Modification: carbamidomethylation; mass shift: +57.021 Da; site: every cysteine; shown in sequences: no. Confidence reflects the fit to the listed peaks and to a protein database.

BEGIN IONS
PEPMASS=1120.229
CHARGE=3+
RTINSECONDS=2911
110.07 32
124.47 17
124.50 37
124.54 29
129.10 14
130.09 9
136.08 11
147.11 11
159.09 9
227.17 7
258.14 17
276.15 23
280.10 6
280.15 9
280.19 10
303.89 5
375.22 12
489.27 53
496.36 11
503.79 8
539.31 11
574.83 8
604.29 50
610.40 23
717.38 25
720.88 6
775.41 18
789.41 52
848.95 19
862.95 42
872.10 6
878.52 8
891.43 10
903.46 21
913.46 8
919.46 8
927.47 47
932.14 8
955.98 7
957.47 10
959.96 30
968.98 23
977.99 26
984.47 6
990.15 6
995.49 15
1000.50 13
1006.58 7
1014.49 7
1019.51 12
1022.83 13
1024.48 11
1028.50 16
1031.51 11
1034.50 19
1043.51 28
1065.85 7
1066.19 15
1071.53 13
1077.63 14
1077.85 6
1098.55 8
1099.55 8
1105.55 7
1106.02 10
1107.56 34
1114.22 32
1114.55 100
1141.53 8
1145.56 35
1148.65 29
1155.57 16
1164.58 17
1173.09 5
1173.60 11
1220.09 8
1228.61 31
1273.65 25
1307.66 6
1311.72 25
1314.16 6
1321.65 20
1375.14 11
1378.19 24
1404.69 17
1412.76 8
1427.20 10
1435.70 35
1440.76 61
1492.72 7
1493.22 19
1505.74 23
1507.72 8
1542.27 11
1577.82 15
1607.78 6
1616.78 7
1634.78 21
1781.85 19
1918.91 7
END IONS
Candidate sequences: {"ILLRNPGNQAAYEHFETMKNQWIDNVEK": "99%"}
Mods: none
Monoisotopic mass: 3357.6564 Da
Share of listed intensity explained: 78%
Cleavages seen: 23 of 27
Precursor neutral mass: 3357.665 Da
Annotated peaks: 110.07 is immonium H, 129.10 is y1-H2O, 130.09 is y1-NH3, 136.08 is immonium Y, 147.11 is y1, 159.09 is immonium W, 227.17 is b2, 258.14 is y2-H2O, 276.15 is y2, 375.22 is y3, 489.27 is y4, 496.36 is b4, 503.79 is b9^2, 539.31 is b10^2, 574.83 is b11^2, 604.29 is y5, 610.40 is b5, 717.38 is y6, 720.88 is b13^2, 789.41 is b14^2, 862.95 is b15^2, 878.52 is b8, 891.43 is y14^2, 903.46 is y7, 927.47 is b16^2, 959.96 is y15^2, 968.98 is b17-H2O^2, 977.99 is b17^2, 1006.58 is b9, 1014.49 is y8-NH3, 1024.48 is y16^2, 1031.51 is y8, 1034.50 is b18-H2O^2, 1043.51 is b18^2, 1098.55 is b19-H2O^2, 1106.02 is y17^2, 1107.56 is b19^2, 1114.22 is precursor-H2O^3, 1114.55 is precursor-NH3^3, 1141.53 is y18^2, 1145.56 is y9, 1148.65 is b11, 1155.57 is b20-H2O^2, 1164.58 is b20^2, 1220.09 is b21-NH3^2, 1228.61 is b21^2, 1273.65 is y10, 1311.72 is b12, 1321.65 is b22^2, 1375.14 is y23^2, 1378.19 is b23^2, 1404.69 is y11, 1412.76 is a13, 1427.20 is b24-NH3^2, 1435.70 is b24^2, 1440.76 is b13, 1492.72 is b25^2, 1493.22 is b25^2 M+1, 1505.74 is y12, 1542.27 is b26^2, 1577.82 is b14, 1616.78 is y13-H2O, 1634.78 is y13, 1781.85 is y14, 1918.91 is y15

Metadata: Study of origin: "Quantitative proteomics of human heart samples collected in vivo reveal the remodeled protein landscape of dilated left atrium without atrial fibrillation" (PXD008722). The material is from Homo sapiens. Digestion enzyme: trypsin. Fragmentation by HCD; spectra measured on Q Exactive.